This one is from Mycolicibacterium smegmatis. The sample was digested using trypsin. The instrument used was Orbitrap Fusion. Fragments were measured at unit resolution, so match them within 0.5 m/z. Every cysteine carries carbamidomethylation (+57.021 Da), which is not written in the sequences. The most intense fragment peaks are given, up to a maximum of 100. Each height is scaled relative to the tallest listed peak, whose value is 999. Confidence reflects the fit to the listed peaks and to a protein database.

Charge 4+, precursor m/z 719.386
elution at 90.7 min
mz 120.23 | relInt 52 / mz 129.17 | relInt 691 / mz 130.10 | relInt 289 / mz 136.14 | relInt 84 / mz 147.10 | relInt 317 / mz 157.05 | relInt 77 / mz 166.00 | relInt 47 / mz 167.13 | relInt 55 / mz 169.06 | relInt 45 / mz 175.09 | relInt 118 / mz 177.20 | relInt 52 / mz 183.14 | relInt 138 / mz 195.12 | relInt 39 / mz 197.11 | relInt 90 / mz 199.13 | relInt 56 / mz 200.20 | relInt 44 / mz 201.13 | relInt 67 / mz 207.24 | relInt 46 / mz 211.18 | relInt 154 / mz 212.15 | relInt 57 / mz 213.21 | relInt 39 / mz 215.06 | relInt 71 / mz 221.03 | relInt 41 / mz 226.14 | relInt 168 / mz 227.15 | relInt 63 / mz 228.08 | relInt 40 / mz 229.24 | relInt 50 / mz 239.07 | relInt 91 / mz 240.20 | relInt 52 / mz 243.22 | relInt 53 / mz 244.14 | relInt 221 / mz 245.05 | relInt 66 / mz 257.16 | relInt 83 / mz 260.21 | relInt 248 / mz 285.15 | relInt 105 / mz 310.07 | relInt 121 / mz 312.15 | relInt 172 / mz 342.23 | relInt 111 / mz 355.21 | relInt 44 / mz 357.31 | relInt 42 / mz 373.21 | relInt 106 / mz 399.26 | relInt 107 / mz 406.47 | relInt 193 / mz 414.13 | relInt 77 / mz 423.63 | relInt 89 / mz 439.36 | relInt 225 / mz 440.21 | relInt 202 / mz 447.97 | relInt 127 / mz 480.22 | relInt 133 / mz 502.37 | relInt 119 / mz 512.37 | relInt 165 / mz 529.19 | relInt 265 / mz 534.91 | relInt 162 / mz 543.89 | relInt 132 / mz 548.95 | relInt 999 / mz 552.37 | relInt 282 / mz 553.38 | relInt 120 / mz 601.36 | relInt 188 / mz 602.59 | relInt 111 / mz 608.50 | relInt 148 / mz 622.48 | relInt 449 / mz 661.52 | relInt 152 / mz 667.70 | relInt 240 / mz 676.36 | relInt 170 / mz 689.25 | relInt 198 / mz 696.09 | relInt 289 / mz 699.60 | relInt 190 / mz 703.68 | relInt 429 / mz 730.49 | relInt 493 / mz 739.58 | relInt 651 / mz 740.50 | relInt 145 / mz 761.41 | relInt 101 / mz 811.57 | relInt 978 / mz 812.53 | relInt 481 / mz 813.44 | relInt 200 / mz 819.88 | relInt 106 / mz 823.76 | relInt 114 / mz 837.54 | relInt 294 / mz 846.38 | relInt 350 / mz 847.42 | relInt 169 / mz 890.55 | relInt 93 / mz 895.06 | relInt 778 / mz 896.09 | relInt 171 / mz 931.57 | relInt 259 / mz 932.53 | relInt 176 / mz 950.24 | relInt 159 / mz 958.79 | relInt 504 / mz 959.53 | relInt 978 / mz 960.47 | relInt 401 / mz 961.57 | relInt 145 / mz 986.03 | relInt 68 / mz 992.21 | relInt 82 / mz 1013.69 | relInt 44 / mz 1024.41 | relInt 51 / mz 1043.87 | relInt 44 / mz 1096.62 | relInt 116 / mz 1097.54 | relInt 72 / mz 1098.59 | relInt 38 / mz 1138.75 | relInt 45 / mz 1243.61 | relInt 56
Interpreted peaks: y1 at 147.10 | y2 at 260.21 | y3 at 373.21 | y4 at 502.37 | y5 at 601.36 | y7 at 811.57 | y7 2+ at 406.47 | y9 2+ at 543.89 | y12 2+ at 699.60 | y18 2+ at 1043.87 | b2 at 285.15 | b3 at 414.13 | b4 at 529.19 | b5 at 676.36 | b7 at 846.38 | b7 2+ at 423.63 | b8 at 959.53 | b9 at 1096.62 | b9 2+ at 548.95 | b10 at 1243.61 | b10 2+ at 622.48 | b12 2+ at 739.58 | b14 2+ at 837.54 | b15 2+ at 895.06 | y2-NH3 at 243.22 | y3-H2O at 355.21 | b12-H2O 2+ at 730.49 | a2 at 257.16 | a6 at 761.41 | a1 or y1-H2O at 129.17 | b11 2+ or y18 3+ at 696.09 | immonium F at 120.23 | y7 13C at 812.53 | b7 13C at 847.42 | b8 13C at 960.47 | b9 13C at 1097.54
Best candidate: RQEDFIGIHFFSPVDKM(+15.99)PLVEIIK (99%)
Mods: oxidation on M17
Explained intensity: 57%
Bond coverage: 18 of 23
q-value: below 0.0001
Protein match: 3-hydroxyacyl-CoA dehydrogenase (MSMEG_5720, A0R465)
Taxon: Mycolicibacterium smegmatis